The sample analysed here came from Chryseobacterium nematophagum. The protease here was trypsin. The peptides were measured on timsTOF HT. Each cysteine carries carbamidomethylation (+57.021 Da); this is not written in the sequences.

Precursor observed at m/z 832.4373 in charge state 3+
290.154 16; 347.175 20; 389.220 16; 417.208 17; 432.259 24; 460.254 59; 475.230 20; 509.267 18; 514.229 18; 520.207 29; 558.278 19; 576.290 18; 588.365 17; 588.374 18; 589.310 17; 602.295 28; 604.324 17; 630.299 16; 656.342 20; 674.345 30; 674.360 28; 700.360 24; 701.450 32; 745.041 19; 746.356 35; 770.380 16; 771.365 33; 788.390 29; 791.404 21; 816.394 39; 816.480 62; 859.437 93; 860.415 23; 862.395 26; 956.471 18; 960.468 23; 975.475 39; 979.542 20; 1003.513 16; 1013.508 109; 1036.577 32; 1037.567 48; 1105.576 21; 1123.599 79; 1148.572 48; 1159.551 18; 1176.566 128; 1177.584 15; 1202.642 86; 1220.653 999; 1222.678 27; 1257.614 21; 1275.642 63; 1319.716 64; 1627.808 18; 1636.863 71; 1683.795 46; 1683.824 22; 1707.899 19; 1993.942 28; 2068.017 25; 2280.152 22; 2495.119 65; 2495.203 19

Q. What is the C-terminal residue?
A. Residue: lysine (K).

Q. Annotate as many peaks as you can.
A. y11 at 1220.653 | b12 at 1176.566 | b11 at 1013.508 | b9 at 859.437 | y11-H2O at 1202.642 | y10 at 1123.599 | y15 at 1636.863 | y12 at 1319.716 | b13 at 1275.642 | y7 at 816.480 | b5 at 460.254 | a12 at 1148.572 | b8-NH3 at 771.365 | y6 at 701.450 | y9 at 1036.577 | b7 at 674.345 | b8 at 788.390 | internal-PSGYD at 520.207 | a5 at 432.259 | y10-H2O at 1105.576 | b13-H2O at 1257.614 | b4 at 347.175 | b7-H2O at 656.342 | y8 at 979.542 | y16 at 1707.899 | b10 at 956.471 | y5 at 588.374 | b12-NH3 at 1159.551 | internal-GAFI at 389.220 | b8-H2O at 770.380

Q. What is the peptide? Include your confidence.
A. AGAFIDVNAPGYVPSGYDITQLVK [near certain, 99%]

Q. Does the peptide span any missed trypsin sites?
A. It has none.

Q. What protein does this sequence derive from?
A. Gliding motility-associated C-terminal domain-containing protein (D1632_13400, A0A3M7L9A1), residues 39 to 62 (not unique: other genes encoding it, 1).

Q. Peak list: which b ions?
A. b4, b5, b7, b8, b9, b10, b11, b12 and b13.

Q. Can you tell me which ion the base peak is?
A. Identity of m/z 1220.653: y11 - the last 11 residues (PSGYDITQLVK), charge 1+.